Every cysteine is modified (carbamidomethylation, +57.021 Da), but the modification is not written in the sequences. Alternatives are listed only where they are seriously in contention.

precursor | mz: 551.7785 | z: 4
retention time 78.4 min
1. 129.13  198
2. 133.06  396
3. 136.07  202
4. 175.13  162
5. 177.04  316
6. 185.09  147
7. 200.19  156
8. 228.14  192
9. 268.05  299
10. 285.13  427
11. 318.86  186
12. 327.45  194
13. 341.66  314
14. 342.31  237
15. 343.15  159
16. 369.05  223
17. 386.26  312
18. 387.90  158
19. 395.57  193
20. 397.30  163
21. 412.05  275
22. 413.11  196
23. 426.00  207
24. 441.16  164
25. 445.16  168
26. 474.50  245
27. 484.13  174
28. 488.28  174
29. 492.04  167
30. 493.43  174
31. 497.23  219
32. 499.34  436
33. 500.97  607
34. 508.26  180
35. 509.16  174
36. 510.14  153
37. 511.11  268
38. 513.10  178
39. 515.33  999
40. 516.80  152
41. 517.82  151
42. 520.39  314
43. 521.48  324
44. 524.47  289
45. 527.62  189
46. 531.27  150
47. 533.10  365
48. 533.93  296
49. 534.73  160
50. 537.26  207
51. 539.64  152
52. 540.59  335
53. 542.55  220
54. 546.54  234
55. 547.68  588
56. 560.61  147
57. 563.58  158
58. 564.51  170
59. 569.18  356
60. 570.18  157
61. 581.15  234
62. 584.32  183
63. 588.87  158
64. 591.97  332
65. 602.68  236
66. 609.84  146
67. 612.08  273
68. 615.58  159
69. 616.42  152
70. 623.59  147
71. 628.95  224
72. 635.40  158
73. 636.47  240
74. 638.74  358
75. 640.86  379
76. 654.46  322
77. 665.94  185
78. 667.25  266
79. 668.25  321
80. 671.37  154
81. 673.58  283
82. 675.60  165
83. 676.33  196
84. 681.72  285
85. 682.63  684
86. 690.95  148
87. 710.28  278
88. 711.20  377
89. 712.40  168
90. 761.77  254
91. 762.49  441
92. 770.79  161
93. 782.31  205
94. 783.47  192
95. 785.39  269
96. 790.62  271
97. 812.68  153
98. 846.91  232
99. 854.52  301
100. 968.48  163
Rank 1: none found

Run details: Sampled organism(s): Homo sapiens. The sample: strain: HEK293T; material: cells; treatment: biotin; extract: streptavidin pull-down of biotinylated proteins. Protein digestion was performed with trypsin. Data were collected with HCD fragmentation on Orbitrap Fusion. Fragments were measured at unit resolution, so match them within 0.5 m/z.